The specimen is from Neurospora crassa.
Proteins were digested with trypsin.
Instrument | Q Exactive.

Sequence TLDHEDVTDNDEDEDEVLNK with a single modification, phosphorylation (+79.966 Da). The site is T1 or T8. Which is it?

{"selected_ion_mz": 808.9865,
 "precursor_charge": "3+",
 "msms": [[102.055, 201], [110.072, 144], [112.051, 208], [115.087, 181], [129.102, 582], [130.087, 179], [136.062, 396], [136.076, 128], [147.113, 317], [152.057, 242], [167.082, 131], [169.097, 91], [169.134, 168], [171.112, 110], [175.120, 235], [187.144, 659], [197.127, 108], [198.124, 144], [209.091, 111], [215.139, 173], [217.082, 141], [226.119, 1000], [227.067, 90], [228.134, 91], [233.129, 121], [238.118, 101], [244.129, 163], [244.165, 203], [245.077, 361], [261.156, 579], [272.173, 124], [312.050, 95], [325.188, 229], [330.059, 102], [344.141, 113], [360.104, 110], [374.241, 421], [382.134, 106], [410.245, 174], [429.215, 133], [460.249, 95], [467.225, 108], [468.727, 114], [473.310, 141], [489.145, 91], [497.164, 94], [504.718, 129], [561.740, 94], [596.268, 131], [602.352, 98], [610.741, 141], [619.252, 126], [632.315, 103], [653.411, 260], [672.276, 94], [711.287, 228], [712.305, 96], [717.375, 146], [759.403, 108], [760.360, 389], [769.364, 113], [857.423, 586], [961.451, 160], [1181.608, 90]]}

Site = T8; peptide = TLDHEDVT[+79.9663]DNDEDEDEVLNK. There is a fit between b(2) at 215.139, b(4) at 467.225 and b(5) at 596.268 and T8, and none between b(2) at 215.139, b(4) at 467.225 and b(5) at 596.268 and T1.

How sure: near certain, 99%
Ions assigned:
  147.11 y(1)
  261.16 y(2)
  374.24 y(3)
  473.31 y(4)
  602.35 y(5)
  717.38 y(6)
  961.45 y(8)
  215.14 b(2)
  467.23 b(4)
  596.27 b(5)
  129.10 y(1)-H2O
  130.09 y(1)-NH3
  244.13 y(2)-NH3
  197.13 b(2)-H2O
  504.72 b(9)-H3PO4^2
  561.74 b(10)-H3PO4^2
  619.25 b(11)-H3PO4^2
  187.14 a(2)
  360.10 DED internal
  382.13 DHE internal
  489.15 DEDE internal
  497.16 DHED internal
  102.06 immonium E
  110.07 immonium H